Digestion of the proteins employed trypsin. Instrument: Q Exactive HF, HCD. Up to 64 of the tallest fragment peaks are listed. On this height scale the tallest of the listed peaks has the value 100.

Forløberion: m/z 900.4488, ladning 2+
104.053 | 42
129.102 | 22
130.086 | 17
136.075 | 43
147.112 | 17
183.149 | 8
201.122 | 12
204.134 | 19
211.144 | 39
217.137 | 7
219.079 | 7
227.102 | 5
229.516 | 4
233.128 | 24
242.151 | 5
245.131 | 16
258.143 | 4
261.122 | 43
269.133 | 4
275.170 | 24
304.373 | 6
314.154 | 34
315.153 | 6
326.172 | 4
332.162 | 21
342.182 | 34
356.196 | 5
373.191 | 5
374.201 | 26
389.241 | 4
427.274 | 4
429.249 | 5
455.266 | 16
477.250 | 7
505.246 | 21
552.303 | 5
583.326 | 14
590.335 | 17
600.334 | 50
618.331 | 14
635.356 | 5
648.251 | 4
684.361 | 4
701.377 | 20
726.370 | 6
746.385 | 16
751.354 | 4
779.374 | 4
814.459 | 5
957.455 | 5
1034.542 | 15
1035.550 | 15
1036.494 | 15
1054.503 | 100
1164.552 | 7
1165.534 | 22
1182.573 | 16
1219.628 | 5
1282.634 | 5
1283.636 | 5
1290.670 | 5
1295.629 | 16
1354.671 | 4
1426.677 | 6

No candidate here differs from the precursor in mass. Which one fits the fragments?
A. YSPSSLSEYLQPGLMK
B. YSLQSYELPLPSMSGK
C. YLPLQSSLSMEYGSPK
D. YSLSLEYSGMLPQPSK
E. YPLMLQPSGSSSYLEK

E, that is, YPLMLQPSGSSSYLEK. Matched fragment ions of the b and y series: 1 for A, 2 for B, 3 for C, 1 for D and 14 for E.

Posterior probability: 0.99
Ions assigned: 147.112 = y1 | 389.241 = y3 | 552.303 = y4 | 726.370 = y6 | 957.455 = y9 | 1054.503 = y10 | 1182.573 = y11 | 1295.629 = y12 | 1426.677 = y13 | 261.122 = b2 | 374.201 = b3 | 505.246 = b4 | 618.331 = b5 | 746.385 = b6 | 129.102 = y1-H2O | 130.086 = y1-NH3 | 258.143 = y2-H2O | 1036.494 = y10-H2O | 1164.552 = y11-H2O | 1165.534 = y11-NH3 | 356.196 = b3-H2O | 233.128 = a2 | 477.250 = a4 | 590.335 = a5 | 183.149 = int. PL-CO | 211.144 = int. PL | 217.137 = int. LM-CO | 242.151 = int. LQ | 245.131 = int. LM | 342.182 = int. PLM | 373.191 = int. MLQ | 455.266 = int. PLML | 583.326 = int. PLMLQ | 104.053 = immonium M | 136.075 = immonium Y
Probable co-eluting peptide: ISMLATM(ox)GYITPEVAGK (2+, m/z 899.46): 201.122 = b2 | 204.134 = y2 | 275.170 = y3 | 332.162 = b3 | 600.334 = y6 | 701.377 = y7 | 1034.542 = y10 | 1282.634 = y12